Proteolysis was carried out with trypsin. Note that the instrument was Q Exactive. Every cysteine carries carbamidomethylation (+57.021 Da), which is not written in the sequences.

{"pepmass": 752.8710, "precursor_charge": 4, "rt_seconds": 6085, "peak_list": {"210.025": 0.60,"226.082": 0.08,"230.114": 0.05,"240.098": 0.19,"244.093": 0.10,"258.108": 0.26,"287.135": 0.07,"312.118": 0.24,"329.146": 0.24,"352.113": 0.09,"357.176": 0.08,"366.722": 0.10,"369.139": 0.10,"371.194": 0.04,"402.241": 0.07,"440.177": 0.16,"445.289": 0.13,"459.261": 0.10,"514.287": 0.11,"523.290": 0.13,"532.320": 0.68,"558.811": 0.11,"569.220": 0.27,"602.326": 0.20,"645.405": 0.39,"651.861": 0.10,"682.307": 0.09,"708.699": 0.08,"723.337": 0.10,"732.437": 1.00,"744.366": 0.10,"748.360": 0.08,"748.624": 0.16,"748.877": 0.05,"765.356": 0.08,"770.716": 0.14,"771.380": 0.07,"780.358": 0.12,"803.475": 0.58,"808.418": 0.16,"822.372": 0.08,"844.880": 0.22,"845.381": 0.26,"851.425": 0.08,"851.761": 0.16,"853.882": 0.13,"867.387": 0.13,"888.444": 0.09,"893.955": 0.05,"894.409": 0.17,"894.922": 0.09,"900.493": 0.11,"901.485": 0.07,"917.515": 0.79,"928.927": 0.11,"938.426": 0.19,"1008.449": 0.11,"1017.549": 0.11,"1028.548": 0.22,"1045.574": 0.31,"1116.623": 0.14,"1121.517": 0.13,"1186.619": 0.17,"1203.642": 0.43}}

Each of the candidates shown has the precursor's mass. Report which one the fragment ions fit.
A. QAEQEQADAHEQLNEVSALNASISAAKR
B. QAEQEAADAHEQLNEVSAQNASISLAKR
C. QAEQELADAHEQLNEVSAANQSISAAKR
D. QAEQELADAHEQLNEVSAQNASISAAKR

Answer: D (QAEQELADAHEQLNEVSAQNASISAAKR).

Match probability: 0.98
Fragment annotation:
* 226.082 = internal NE-H2O
* 230.114 = internal SAA
* 240.098 = internal EQ-H2O
* 244.093 = internal NE
* 258.108 = internal EQ
* 287.135 = internal SAQ
* 312.118 = b3-NH3
* 329.146 = b3
* 357.176 = internal LNE
* 366.722 = y7++
* 371.194 = internal QEL
* 402.241 = y8++
* 440.177 = b4-NH3
* 445.289 = y4
* 459.261 = y9++
* 514.287 = y10-H2O++
* 523.290 = y10++
* 532.320 = y5
* 558.811 = y11++
* 569.220 = b5-NH3
* 602.326 = y12++
* 645.405 = y6
* 651.861 = y13++
* 682.307 = b6-NH3
* 708.699 = y20+++
* 723.337 = b13-H2O++
* 732.437 = y7
* 748.624 = precursor-NH3++++
* 748.877 = precursor-NH3++++ 13C
* 770.716 = y22+++
* 780.358 = b14-H2O++
* 803.475 = y8
* 808.418 = y23+++
* 844.880 = b15-H2O++
* 845.381 = b15-H2O++ 13C
* 851.425 = y24+++
* 851.761 = y24+++ 13C
* 853.882 = b15++
* 867.387 = b8-H2O
* 894.409 = b16-H2O++
* 900.493 = y9-NH3
* 917.515 = y9
* 938.426 = b9-H2O
* 1028.548 = y10-NH3
* 1045.574 = y10
* 1116.623 = y11
* 1186.619 = y12-NH3
* 1203.642 = y12